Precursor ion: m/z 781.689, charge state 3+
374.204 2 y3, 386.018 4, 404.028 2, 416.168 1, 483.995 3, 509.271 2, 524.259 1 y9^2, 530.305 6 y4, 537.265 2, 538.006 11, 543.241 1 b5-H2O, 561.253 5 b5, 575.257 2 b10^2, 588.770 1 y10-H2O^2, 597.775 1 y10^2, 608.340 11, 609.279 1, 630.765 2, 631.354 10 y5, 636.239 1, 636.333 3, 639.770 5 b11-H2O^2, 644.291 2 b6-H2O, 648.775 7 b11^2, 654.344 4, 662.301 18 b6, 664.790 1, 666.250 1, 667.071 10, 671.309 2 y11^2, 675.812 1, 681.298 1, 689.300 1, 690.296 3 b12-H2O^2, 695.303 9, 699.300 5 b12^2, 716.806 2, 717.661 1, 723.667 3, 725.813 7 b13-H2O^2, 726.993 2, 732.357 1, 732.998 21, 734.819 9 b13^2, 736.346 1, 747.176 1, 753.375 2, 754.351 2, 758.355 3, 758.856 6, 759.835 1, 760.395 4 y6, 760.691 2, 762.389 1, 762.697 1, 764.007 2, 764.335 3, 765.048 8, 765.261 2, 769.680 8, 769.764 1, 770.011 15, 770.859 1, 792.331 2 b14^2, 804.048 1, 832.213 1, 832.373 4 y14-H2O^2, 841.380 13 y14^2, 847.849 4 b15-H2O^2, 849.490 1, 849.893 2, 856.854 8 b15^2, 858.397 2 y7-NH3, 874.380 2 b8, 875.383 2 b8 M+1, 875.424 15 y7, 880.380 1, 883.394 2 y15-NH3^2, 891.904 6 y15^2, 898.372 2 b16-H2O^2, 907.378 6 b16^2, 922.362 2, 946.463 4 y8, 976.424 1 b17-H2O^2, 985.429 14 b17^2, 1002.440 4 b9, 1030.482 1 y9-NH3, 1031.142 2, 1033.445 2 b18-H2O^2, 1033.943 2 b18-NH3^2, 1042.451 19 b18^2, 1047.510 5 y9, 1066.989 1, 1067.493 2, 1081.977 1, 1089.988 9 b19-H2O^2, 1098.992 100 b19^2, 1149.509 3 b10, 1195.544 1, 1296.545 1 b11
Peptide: KESSETPDQFM[Oxidation]TADETRNLQ (0.99)
PTMs: oxidation on M11; Elemental formula: C95H151N27O40S; Matched intensity: 64%; Bonds covered: 14 of 19; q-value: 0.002; Protein: CD44 antigen (CD44, P16070); Measured neutral mass: 2342.045 Da; Stretches of unproven order: K1-E5, P7-D8

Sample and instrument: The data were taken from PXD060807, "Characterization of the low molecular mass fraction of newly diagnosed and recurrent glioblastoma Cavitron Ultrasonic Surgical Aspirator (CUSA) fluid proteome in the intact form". This sample is of Homo sapiens origin. Experimental condition: material: CUSA fluid from tumor core; clinical group: recurrent glioblastoma; extract: <10 kDa filtrate, intact peptides (FASP); pooling: pooled across patients. Sample preparation did not include digestion with a protease. The mass spectrometer used for acquisition was LTQ Orbitrap Elite.